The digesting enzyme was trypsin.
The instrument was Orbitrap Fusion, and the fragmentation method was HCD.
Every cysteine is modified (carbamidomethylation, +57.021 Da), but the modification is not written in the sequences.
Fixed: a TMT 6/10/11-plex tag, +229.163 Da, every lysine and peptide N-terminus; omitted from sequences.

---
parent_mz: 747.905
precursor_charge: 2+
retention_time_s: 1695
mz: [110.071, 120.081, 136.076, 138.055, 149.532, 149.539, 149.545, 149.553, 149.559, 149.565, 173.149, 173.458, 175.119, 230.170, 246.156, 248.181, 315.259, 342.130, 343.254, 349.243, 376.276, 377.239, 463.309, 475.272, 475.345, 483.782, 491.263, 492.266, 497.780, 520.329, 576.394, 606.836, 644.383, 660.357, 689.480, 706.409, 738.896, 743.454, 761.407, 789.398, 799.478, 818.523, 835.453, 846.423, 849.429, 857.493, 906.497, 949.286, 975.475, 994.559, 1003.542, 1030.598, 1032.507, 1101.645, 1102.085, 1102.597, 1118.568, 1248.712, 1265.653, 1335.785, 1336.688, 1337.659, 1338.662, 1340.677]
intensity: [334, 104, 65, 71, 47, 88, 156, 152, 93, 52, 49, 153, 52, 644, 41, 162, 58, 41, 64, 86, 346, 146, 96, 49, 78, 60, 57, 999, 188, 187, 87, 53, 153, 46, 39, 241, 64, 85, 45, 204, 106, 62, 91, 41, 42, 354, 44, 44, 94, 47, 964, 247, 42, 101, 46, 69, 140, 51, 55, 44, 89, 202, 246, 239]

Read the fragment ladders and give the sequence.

With m/z 747.905 and charge 2+, the precursor has a neutral mass of 1493.795 Da.

y ions, from the C-terminus, starting at water plus a proton (19.018):
y1 376.276: +357.258 = K(+229.16)
y2 463.309: +87.033 = S
y3 520.329: +57.020 = G
y4 706.409: +186.080 = W
y5 835.453: +129.044 = E
y6 906.497: +71.044 = A
y7 1003.542: +97.045 = P
y8 1118.568: +115.026 = D
Spacing between the final y ion and MH+: 376.23 = F with the terminal +229.16

b series (read from the N-terminus; start 1.007, a proton):
b1 377.239: +376.232 = F with the terminal +229.16
b2 492.266: +115.027 = D
b4 660.357: +168.091 = a gap that may be A + P (this step gives no order)
b5 789.398: +129.041 = E
b6 975.475: +186.077 = W
b7 1032.507: +57.032 = G
The gap from the last b ion to the whole peptide (MH+, less water) is 444.29, which corresponds to a gap that may be K(+229.16) + S (this step gives no order)

Calculated mass 1493.792 Da; matched peptide FDPAEWGSK.

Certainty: 0.99
Ions assigned:
b2 492.266
y7 1003.542
cleaved tag 230.170
y1 376.276
y4 706.409
b5 789.398
y3 520.329
b1 377.239
y8 1118.568
imm. F 120.081
y2 463.309
b6 975.475
y5 835.453
a1 349.243
precursor-H2O 2+ 738.896
b4 660.357
a5 761.407
y6 906.497
b7 1032.507